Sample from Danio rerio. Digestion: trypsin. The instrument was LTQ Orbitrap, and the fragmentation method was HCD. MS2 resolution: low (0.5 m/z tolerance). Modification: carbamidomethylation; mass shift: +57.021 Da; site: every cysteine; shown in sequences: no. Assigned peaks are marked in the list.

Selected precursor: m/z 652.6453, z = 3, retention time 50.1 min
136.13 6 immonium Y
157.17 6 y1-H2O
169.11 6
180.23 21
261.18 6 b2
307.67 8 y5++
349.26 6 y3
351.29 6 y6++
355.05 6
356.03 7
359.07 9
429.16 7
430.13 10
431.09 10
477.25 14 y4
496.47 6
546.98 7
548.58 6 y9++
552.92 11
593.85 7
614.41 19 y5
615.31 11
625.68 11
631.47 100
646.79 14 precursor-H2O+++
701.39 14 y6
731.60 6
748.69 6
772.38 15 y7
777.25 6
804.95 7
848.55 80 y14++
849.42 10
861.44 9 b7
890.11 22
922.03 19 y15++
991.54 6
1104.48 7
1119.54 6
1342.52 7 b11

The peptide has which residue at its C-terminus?
R, that is, arginine.

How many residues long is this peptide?
The peptide is 16 residues long.

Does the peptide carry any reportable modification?
Yes, list oxidation on M2.

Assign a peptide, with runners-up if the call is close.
{"LM(+15.99)SFRPIYCASHQSSR": "99%"}

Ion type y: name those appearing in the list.
y3, y4, y5, y6, y7, y9, y14 and y15.

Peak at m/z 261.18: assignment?
The ion observed at m/z 261.18 is b2. It represents the first 2 residues (LM), charge 1+.

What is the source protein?
Crystallin, beta A1, like 1 (cryba1l1, A0A8M1N5I8), residues 103 to 118.

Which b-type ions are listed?
b2, b7 and b11.